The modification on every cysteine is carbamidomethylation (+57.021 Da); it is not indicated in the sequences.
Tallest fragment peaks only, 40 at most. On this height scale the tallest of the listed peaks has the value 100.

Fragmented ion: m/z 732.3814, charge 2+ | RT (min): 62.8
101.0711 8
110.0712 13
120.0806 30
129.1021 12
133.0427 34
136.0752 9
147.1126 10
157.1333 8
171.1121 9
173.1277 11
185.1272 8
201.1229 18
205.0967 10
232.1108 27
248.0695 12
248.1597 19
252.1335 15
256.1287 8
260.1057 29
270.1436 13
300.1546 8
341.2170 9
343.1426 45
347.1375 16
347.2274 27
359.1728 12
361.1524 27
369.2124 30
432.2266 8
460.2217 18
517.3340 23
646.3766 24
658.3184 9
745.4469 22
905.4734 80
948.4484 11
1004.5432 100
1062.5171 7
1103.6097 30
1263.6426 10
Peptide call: LSCVVCVEGIVTK
Probability correct: 99%
Molecular formula: C62H110N16O20S2
Monoisotopic mass: 1462.7524 Da
Error: -2.8 ppm
Order not fixed by the main ion series: L1-S2, G9-I10
Annotation:
y9: 1004.54
y8: 905.47
b3-H2O: 343.14
Imm-C(cam): 133.04
y10: 1103.61
internal CV: 260.11
internal CV-CO: 232.11
y3: 347.23
b3: 361.15
y6: 646.38
y5: 517.33
y7: 745.45
y2: 248.16
b4: 460.22
b2: 201.12
internal SCV: 347.14
internal CVV: 359.17
internal SC: 248.07
y1-H2O: 129.10
a2: 173.13
y1: 147.11
y11: 1263.64
internal GI: 171.11
a4: 432.23
internal EGI: 300.15

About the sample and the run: Organism of origin: Homo sapiens. Sample conditions: extract: whole proteome; method: triplex SILAC (light/medium/heavy), basic reversed-phase fractionation, Q Exactive; silac mix: light lenalidomide 1 uM, medium lenalidomide 10 uM, heavy DMSO; fraction: 11. Fragmentation technique: HCD.